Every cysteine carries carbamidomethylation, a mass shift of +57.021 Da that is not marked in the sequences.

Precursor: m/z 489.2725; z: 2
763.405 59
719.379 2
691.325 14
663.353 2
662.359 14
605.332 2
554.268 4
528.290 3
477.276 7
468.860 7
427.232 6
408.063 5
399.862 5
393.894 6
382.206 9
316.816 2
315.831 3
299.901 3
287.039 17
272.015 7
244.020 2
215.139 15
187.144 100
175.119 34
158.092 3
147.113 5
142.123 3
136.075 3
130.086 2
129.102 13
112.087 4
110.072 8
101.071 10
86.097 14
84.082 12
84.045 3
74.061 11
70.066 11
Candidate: TITGQSSKR
Probability correct: 0.99
Elemental formula: C39H72N14O15 | Calculated monoisotopic mass: 976.5302 Da | Backbone bonds with an ion: 5 of 8 | Precursor neutral mass: 976.530 Da
Peaks accounted for:
  74.061 a1
  84.045 imm. Q-NH3
  84.082 imm. K-NH3
  86.097 imm. L/I
  101.071 imm. Q
  112.087 imm. R-NH3
  158.092 y1-NH3
  175.119 y1
  187.144 a2
  215.139 b2
  382.206 y7++
  477.276 y4
  605.332 y5
  662.359 y6
  763.405 y7

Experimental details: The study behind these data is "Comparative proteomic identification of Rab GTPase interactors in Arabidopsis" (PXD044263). Sample: Arabidopsis thaliana. Conditions of this sample: strain: Col-0; material: roots; treatment: naphthyl acetic acid; dose: 5 µM; time: 3 days after treatment (17 days growth); medium: 0.3x Murashige and Skoog, 1% sucrose, liquid; extract: anti-GFP co-immunoprecipitation of crosslinked microsomes. Protease for the digest: trypsin. MS instrument: Q Exactive.